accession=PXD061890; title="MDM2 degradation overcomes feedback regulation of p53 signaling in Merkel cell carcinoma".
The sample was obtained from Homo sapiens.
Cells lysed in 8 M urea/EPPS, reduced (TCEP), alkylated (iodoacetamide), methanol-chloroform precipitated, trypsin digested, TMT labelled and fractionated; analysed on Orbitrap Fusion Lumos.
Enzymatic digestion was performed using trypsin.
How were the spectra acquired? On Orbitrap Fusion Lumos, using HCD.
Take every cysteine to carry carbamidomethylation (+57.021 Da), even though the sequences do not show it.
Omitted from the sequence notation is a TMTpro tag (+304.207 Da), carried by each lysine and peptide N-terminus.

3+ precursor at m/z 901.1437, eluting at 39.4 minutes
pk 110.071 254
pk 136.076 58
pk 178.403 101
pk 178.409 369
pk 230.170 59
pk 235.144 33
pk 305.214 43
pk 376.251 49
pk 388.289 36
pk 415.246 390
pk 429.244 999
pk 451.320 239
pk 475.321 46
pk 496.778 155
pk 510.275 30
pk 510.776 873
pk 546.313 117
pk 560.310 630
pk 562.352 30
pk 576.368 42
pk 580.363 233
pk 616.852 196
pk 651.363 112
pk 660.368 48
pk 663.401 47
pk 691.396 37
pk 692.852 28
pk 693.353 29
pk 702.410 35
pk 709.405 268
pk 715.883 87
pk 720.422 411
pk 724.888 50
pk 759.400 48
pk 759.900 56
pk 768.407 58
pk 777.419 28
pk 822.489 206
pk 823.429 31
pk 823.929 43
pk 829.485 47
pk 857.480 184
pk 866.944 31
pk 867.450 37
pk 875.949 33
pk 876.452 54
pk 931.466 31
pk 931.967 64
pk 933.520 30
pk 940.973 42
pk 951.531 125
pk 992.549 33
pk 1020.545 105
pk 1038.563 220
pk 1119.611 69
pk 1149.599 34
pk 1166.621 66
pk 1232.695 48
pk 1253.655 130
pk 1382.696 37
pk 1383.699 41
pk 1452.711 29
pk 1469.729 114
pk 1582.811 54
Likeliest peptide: AVTSGHYVLSESQSELEEK
Posterior probability: 99%
Modifications: only the fixed ones
Chemical formula: C105[13C]14H191N25[15N]4O41
Calculated mass: 2700.4103 Da
Precursor error: -0.4 ppm
Bonds covered: 18 of 18
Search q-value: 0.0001
Protein: PR domain zinc finger protein 10 (PRDM10, Q9NQV6)
Position in protein: 1077-1095
Organism: Homo sapiens
Neutral mass: 2700.409 Da
Assignments:
ion	m/z
y1	451.32
y2	580.36
y3	709.41
y4	822.49
y5	951.53
y6	1038.56
y7	1166.62
y8	1253.66
y9	1382.70
y10	1469.73
y11	1582.81
b1	376.25
b2	475.32
b3	576.37
b4	663.40
b5	720.42
b6	857.48
b6^2	429.24
b7	1020.55
b7^2	510.78
b8	1119.61
b8^2	560.31
b9	1232.70
b9^2	616.85
b10^2	660.37
b11^2	724.89
b12^2	768.41
b14^2	875.95
y2-H2O	562.35
y3-H2O	691.40
y5-H2O	933.52
y7-NH3	1149.60
y10-NH3	1452.71
b5-H2O	702.41
b10-H2O^2	651.36
b11-H2O^2	715.88
b12-H2O^2	759.40
b13-H2O^2	823.43
b14-H2O^2	866.94
b15-H2O^2	931.47
b15-NH3^2	931.97
a6	829.49
a7	992.55
H immonium	110.07
Y immonium	136.08
intact tag	305.21
b12-H2O^2 M+1	759.90
b13-H2O^2 M+1	823.93
b14-H2O^2 M+1	867.45
b14^2 M+1	876.45
y9 M+1	1383.70